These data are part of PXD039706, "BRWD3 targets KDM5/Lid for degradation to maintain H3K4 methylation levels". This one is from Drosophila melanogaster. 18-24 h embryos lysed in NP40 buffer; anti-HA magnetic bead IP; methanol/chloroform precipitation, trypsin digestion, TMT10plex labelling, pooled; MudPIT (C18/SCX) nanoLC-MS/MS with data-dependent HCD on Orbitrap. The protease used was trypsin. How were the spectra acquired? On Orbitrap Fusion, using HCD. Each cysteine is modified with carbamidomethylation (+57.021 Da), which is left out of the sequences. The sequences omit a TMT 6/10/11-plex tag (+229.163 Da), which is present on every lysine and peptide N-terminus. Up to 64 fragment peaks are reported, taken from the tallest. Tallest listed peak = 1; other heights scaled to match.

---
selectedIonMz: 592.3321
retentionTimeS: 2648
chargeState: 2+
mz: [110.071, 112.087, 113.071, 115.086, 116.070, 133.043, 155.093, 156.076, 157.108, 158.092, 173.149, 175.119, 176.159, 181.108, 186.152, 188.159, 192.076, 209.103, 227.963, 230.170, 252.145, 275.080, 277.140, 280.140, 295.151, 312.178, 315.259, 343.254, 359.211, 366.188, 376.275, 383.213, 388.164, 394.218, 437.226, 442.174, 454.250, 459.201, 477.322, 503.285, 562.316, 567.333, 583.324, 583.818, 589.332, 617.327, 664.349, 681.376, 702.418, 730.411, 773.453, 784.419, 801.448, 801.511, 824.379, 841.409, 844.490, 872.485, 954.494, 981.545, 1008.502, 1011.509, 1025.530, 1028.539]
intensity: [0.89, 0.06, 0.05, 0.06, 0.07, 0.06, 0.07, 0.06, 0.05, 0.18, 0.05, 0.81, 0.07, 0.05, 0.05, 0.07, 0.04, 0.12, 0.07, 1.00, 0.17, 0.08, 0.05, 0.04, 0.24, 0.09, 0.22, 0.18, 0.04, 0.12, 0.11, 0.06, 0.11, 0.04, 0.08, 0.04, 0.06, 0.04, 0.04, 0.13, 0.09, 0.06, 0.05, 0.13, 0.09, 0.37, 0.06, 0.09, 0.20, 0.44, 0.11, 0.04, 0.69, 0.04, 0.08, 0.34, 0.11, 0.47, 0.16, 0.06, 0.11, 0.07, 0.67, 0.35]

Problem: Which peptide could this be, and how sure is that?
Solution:
1) ICNLAAHR: 99%

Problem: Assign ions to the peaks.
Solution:
| m/z | ion |
|---|---|
| 110.071 | imm(H) |
| 112.087 | imm(R-NH3) |
| 133.043 | imm(C(cam)) |
| 157.108 | y(1)-H2O |
| 158.092 | y(1)-NH3 |
| 175.119 | y(1) |
| 181.108 | internal AH-CO |
| 209.103 | internal AH |
| 230.170 | intact tag |
| 275.080 | internal CN |
| 280.140 | internal AAH |
| 295.151 | y(2)-NH3 |
| 312.178 | y(2) |
| 315.259 | a(1) |
| 343.254 | b(1) |
| 366.188 | y(3)-NH3 |
| 383.213 | y(3) |
| 388.164 | internal CNL |
| 437.226 | y(4)-NH3 |
| 454.250 | y(4) |
| 459.201 | internal CNLA |
| 503.285 | b(2) |
| 567.333 | y(5) |
| 583.324 | parent-H2O++ |
| 583.818 | parent-NH3++ |
| 589.332 | a(3) |
| 617.327 | b(3) |
| 664.349 | y(6)-NH3 |
| 681.376 | y(6) |
| 702.418 | a(4) |
| 730.411 | b(4) |
| 773.453 | a(5) |
| 784.419 | b(5)-NH3 |
| 801.448 | b(5) |
| 824.379 | y(7)-NH3 |
| 841.409 | y(7) |
| 844.490 | a(6) |
| 872.485 | b(6) |

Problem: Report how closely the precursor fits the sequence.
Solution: Calculation gives m/z 592.3320, hence an error of +0.2 ppm.

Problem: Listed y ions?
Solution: y1, y2, y3, y4, y5, y6 and y7.